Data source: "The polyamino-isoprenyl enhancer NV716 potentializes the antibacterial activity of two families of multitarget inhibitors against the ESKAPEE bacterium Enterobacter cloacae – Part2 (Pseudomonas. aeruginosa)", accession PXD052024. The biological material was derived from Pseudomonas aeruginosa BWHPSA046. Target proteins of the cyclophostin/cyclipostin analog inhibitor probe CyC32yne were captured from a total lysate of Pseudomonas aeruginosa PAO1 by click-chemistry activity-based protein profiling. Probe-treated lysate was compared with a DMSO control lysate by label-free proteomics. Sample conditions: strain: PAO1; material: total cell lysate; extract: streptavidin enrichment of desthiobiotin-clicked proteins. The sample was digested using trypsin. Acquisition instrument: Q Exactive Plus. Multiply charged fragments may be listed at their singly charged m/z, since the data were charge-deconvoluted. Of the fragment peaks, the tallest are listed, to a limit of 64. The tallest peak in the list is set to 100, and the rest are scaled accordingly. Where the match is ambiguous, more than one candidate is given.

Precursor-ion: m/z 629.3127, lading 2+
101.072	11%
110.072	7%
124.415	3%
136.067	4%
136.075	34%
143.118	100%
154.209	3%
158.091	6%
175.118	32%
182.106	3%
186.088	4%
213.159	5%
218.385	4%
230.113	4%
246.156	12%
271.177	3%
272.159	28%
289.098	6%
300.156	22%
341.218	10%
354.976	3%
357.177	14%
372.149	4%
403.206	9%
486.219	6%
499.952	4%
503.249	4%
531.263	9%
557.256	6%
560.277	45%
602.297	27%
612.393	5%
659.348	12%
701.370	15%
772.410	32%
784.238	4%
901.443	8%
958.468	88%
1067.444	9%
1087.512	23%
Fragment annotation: imm Q = 101.07 | a1+ = 143.12 | y1-NH3+ = 158.09 | y1+ = 175.12 | internal QG = 186.09 | a2+ = 272.16 | b2+ = 300.16 | b3+ = 357.18 | y4+ = 403.21 | b4+ = 486.22 | y5+ = 531.26 | b5+ = 557.26 | y6+ = 602.30 | y7+ = 701.37 | y8+ = 772.41 | y9+ = 901.44 | y10+ = 958.47 | y11+ = 1087.51
Peptide call: [Carbamidomethyl]-LEGEAVAQGGNR
How sure: 80%
Runners-up: LE[Carbamidomethyl]GEAVAQGGNR, 5%; none of these, 15%
Same sequence; the site is what is uncertain.